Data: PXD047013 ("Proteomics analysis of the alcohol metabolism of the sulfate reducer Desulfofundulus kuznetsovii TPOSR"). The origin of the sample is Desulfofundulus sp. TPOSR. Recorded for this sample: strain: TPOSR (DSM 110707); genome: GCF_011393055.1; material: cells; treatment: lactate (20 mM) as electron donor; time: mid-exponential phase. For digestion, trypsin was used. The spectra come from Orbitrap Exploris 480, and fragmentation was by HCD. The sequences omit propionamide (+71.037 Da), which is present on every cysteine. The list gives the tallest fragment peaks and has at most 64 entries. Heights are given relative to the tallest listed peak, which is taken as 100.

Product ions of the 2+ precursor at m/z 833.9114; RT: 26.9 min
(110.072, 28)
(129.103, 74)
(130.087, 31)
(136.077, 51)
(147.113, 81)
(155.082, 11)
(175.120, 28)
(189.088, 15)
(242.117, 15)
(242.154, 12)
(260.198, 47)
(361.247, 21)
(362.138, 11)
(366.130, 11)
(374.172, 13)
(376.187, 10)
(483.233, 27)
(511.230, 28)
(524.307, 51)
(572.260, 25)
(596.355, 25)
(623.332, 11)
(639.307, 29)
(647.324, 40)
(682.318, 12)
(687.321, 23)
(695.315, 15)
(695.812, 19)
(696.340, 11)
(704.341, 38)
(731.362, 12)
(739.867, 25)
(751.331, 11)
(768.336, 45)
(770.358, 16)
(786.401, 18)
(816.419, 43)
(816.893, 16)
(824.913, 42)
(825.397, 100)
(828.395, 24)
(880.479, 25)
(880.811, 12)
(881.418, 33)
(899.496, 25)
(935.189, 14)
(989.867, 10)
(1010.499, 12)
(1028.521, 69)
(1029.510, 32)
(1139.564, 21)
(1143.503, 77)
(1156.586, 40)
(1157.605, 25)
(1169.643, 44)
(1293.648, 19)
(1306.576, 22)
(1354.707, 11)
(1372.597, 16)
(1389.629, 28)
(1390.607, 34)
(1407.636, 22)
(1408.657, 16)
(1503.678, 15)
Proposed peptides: {"STANHQELFDYTIK": "99%"}
Chemical formula: C74H111N19O25
Calculated monoisotopic mass: 1665.7999 Da
Precursor error: +5.0 ppm
Intensity explained: 72%
Bond coverage: 11 of 13
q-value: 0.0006
Specificity: one end was not made by the enzyme
Marked peaks:
  147.113 y(1)
  260.198 y(2)
  361.247 y(3)
  524.307 y(4)
  786.401 y(6)
  899.496 y(7)
  1028.521 y(8)
  1156.586 y(9)
  1293.648 y(10)
  647.324 y(10)²⁺
  704.341 y(11)²⁺
  739.867 y(12)²⁺
  189.088 b(2)
  374.172 b(4)
  511.230 b(5)
  768.336 b(7)
  881.418 b(8)
  1143.503 b(10)
  572.260 b(10)²⁺
  1306.576 b(11)
  1407.636 b(12)
  129.103 y(1)-H2O
  130.087 y(1)-NH3
  1010.499 y(8)-H2O
  1139.564 y(9)-NH3
  731.362 y(12)-NH3²⁺
  242.117 b(3)-H2O
  1389.629 b(12)-H2O
  1390.607 b(12)-NH3
  695.315 b(12)-H2O²⁺
  695.812 b(12)-NH3²⁺
  1503.678 b(13)-NH3
  483.233 a(5)
  824.913 precursor-H2O²⁺
  825.397 precursor-NH3²⁺
  376.187 internal LFD
  110.072 imm(H)
  136.077 imm(Y)